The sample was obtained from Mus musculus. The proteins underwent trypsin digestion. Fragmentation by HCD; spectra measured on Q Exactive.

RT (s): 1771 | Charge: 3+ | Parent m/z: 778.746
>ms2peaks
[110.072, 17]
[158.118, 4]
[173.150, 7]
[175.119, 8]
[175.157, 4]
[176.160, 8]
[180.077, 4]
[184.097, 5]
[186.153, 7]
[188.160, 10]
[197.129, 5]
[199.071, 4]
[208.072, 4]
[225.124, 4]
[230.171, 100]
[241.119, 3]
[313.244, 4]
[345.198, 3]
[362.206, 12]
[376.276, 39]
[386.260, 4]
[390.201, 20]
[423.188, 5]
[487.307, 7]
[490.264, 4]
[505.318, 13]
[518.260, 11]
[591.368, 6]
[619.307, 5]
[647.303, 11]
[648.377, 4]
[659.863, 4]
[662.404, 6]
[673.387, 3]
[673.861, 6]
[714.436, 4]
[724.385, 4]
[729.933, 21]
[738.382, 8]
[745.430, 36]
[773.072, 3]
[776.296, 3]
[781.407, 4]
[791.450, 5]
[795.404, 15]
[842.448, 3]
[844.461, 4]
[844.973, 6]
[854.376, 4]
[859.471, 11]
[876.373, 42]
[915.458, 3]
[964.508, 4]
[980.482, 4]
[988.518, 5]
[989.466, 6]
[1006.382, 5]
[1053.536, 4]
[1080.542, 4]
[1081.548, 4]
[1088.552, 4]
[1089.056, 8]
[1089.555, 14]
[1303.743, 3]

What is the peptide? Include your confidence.
(tmt)-C(cam)QEGGDIK(tmt)ENPE(me)EK(tmt)
Match probability: 0.90
Other contenders: -

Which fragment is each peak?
{"cleaved tag": 230.171, "int. PE(me)": 241.119, "a1": 362.206, "y1": 376.276, "b1": 390.201, "y2-H2O": 487.307, "a2": 490.264, "y2": 505.318, "b2": 518.260, "a3": 619.307, "b3": 647.303, "y3": 648.377, "y7^2+": 673.387, "b8^2+": 673.861, "int. IK(tmt)EN": 714.436, "y8^2+": 729.933, "b9^2+": 738.382, "y4": 745.430, "precursor-NH3^3+": 773.072, "b10^2+": 795.404, "y5-NH3": 842.448, "y11^2+": 844.461, "y5": 859.471, "b6": 876.373, "b12^2+": 915.458, "y13-NH3^2+": 964.508, "y6": 988.518, "b7": 989.466}

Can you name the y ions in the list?
y1, y2, y3, y4, y5, y6, y7, y8 and y11.

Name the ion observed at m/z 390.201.
That peak, m/z 390.201, is b1: the first residue (C), charge 1+.

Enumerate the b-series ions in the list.
b1, b2, b3, b6, b7, b8, b9, b10 and b12.

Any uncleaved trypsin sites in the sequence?
Cleavage was missed after K8, for a total of 1.